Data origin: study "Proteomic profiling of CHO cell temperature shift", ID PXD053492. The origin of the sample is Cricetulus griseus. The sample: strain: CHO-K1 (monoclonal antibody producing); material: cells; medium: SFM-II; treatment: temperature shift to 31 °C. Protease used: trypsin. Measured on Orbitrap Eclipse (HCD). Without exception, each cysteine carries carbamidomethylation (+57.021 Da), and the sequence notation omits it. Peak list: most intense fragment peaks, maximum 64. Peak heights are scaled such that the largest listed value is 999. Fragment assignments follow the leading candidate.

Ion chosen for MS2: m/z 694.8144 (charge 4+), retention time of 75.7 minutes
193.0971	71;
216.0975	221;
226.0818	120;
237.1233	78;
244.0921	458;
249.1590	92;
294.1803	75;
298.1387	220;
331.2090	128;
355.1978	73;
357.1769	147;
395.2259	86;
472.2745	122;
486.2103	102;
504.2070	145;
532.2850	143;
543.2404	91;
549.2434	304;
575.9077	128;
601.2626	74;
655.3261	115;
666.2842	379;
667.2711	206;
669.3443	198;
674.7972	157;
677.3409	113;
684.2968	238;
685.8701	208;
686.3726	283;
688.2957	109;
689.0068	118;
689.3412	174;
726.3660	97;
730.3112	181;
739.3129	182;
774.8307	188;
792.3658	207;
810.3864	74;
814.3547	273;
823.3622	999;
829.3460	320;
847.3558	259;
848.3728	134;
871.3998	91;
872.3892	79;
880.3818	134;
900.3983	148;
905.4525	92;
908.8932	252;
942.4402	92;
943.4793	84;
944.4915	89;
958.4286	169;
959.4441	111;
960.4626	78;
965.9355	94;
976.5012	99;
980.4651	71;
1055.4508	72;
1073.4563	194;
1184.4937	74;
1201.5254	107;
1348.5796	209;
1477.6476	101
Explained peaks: 294.1803 [y2], 395.2259 [y3], 532.2850 [y4], 669.3443 [y5], 871.3998 [y7], 958.4286 [y8], 1073.4563 [y9], 1201.5254 [y10], 601.2626 [y10²⁺], 1348.5796 [y11], 674.7972 [y11²⁺], 1477.6476 [y12], 739.3129 [y12²⁺], 774.8307 [y13²⁺], 823.3622 [y14²⁺], 549.2434 [y14³⁺], 880.3818 [y15²⁺], 908.8932 [y16²⁺], 684.2968 [b6], 847.3558 [b7], 1055.4508 [y9-H2O], 1184.4937 [y10-NH3], 730.3112 [y12-H2O²⁺], 814.3547 [y14-H2O²⁺], 504.2070 [b5-NH3], 666.2842 [b6-H2O], 667.2711 [b6-NH3], 829.3460 [b7-H2O], 942.4402 [b8-H2O], 216.0975 [internal QD-CO], 244.0921 [internal QD], 298.1387 [internal PAE]
Suggested sequence: QATYGYYLGNPAEFQDSSDHHTFK
Confidence in the match: very likely, 90%
Not ruled out: n/a
Precursor mass error: +3.0 ppm
Bond coverage: 16 of 23
Source protein: Reticulocalbin-3 (I79_003169, G3GZA9)
Position in protein: 57-80
Order not fixed by the main ion series: Q1-Y6, S18-D19, F23-K24